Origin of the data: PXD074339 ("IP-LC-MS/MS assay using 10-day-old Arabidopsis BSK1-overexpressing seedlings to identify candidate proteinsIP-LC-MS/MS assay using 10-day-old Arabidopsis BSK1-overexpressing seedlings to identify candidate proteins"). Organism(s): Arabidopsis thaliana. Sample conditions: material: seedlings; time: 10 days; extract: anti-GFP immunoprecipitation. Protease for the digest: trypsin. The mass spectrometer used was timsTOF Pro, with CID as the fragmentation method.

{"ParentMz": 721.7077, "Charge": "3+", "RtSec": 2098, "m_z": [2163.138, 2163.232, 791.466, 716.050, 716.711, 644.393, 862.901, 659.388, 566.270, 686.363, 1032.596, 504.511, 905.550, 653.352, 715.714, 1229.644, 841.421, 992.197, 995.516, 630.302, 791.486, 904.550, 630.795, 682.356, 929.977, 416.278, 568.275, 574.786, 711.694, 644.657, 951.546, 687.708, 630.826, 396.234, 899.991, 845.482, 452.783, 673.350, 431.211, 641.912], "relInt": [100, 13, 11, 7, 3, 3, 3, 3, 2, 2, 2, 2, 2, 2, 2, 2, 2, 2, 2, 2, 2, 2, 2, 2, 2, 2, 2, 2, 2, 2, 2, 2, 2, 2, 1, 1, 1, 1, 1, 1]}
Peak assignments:
644.39 y5
791.47 y6
396.23 y6 2+
904.55 y7
452.78 y7 2+
1032.60 y8
951.55 y16 2+
566.27 b10 2+
630.30 b11 2+
841.42 b7-H2O
715.71 parent-H2O 3+
716.05 parent-NH3 3+
2163.14 parent
Candidate: TC(cam)VDRINSANQIFNNKLR
Reliability: 0.60
Next best: other (0.40)
Measured neutral mass: 2162.101 Da